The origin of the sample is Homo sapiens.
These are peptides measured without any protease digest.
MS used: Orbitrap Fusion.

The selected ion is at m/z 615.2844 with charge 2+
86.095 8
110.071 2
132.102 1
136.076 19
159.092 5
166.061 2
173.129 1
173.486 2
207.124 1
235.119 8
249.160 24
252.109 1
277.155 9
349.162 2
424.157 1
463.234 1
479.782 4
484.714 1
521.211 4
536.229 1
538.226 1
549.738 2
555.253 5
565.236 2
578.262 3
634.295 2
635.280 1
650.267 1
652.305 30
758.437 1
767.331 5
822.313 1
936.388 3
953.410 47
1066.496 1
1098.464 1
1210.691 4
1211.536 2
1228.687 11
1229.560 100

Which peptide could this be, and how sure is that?
YIWDPHNGDI, 0.99

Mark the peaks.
{"86.095": "imm. L/I", "110.071": "imm. H", "132.102": "y1", "136.076": "imm. Y", "159.092": "imm. W", "207.124": "PH-28 internal", "235.119": "PH internal", "249.160": "a2", "252.109": "HN internal", "277.155": "b2", "349.162": "PHN internal", "424.157": "HNGD internal", "463.234": "b3", "521.211": "PHNGD internal", "536.229": "WDPH internal", "538.226": "y5-17", "549.738": "b9^2", "555.253": "y5", "578.262": "b4", "634.295": "y6-18", "635.280": "y6-17", "652.305": "y6", "767.331": "y7", "936.388": "y8-17", "953.410": "y8", "1066.496": "y9", "1098.464": "b9", "1229.560": "parent"}

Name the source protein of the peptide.
WD repeat and SOCS box-containing protein 1 (WSB1, Q9Y6I7), residues 281 to 290.